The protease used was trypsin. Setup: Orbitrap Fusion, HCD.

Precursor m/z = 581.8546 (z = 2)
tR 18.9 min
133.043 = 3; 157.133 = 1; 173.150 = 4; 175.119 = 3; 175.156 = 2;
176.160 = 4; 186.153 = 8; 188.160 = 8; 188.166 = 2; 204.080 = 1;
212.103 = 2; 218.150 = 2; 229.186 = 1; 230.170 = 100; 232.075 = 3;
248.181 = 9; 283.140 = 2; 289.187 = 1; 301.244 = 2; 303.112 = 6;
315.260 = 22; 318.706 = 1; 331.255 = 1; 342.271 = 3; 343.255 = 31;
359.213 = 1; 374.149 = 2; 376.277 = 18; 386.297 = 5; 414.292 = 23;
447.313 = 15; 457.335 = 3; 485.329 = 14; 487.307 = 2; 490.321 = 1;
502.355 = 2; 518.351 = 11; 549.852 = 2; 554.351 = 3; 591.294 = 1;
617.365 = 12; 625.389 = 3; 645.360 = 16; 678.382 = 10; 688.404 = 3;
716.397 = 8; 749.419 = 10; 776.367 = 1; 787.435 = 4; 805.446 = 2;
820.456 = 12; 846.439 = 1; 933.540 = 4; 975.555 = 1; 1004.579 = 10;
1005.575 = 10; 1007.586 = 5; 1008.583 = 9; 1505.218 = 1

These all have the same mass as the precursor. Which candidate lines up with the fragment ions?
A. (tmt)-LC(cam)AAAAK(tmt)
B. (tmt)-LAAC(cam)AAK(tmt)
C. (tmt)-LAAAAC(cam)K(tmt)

(B)

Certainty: very strong, 99%
Matched peaks:
m/z 230.170: cleaved tag
m/z 343.255: b1
m/z 414.292: b2
m/z 315.260: a1
m/z 376.277: y1
m/z 645.360: b4
m/z 447.313: y2
m/z 485.329: b3
m/z 617.365: a4
m/z 820.456: y6
m/z 518.351: y3
m/z 678.382: y4
m/z 749.419: y5
m/z 716.397: b5
m/z 303.112: int(AAC(cam))
m/z 386.297: a2
m/z 787.435: b6
m/z 457.335: a3
m/z 133.043: immonium C(cam)
m/z 232.075: int(AC(cam))
m/z 688.404: a5
m/z 374.149: int(AAC(cam)A)
m/z 204.080: int(AC(cam)-CO)